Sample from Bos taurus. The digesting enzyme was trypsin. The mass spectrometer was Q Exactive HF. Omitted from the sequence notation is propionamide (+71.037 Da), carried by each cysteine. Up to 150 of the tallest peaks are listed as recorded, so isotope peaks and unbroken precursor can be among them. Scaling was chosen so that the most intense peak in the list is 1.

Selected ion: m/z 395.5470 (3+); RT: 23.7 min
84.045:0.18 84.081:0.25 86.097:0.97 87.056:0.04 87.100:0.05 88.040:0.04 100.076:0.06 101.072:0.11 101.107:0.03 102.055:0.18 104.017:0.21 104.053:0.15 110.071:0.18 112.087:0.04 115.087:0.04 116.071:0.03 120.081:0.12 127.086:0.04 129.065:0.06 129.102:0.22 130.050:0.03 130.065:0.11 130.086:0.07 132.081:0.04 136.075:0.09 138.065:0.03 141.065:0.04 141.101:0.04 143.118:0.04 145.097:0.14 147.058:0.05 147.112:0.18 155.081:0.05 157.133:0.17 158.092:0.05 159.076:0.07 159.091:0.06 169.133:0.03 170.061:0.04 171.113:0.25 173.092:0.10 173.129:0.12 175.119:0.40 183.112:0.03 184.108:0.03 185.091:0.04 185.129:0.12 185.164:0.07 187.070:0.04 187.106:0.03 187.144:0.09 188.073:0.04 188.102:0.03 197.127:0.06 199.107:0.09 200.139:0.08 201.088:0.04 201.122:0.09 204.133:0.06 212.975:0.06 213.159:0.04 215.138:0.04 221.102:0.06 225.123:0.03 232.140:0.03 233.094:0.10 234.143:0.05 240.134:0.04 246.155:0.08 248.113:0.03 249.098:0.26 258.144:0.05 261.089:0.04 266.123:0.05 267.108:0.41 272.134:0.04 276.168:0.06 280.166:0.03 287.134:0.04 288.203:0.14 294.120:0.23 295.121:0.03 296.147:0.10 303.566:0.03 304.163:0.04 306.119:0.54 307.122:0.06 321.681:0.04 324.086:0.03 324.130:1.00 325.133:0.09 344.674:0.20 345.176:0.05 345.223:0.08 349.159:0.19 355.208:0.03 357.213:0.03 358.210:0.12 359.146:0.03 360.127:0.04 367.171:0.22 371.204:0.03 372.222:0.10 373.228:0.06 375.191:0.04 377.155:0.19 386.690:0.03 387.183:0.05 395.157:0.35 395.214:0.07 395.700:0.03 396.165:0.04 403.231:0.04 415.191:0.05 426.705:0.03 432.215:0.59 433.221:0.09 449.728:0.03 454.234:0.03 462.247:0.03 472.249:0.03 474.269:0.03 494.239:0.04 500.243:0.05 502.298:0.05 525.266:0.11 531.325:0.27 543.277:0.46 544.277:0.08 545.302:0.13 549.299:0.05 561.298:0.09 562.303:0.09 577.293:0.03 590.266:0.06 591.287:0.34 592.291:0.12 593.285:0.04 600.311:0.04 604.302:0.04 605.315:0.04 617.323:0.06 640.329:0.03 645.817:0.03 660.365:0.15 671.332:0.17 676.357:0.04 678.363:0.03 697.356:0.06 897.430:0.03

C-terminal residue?
R (arginine).

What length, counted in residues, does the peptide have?
11 residues long.

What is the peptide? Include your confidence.
* KEVEGPLGAER - 99%

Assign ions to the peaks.
- immonium E-H2O, 84.045
- immonium K-NH3, 84.081
- immonium L/I, 86.097
- immonium L/I iso1, 87.100
- a1, 101.107
- immonium E, 102.055
- immonium R-NH3, 112.087
- y1-NH3, 158.092
- y1, 175.119
- y3++, 188.102
- b2-H2O, 240.134
- b2, 258.144
- y2-NH3, 287.134
- y2, 304.163
- y6++, 321.681
- b3, 357.213
- y4-NH3, 415.191
- y4, 432.215
- y4 iso1, 433.221
- b5-H2O, 525.266
- b5, 543.277
- b5 iso1, 544.277
- y5, 545.302
- b6, 640.329

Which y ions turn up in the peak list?
y1, y2, y3, y4, y5 and y6.

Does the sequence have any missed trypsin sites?
1 (after K1).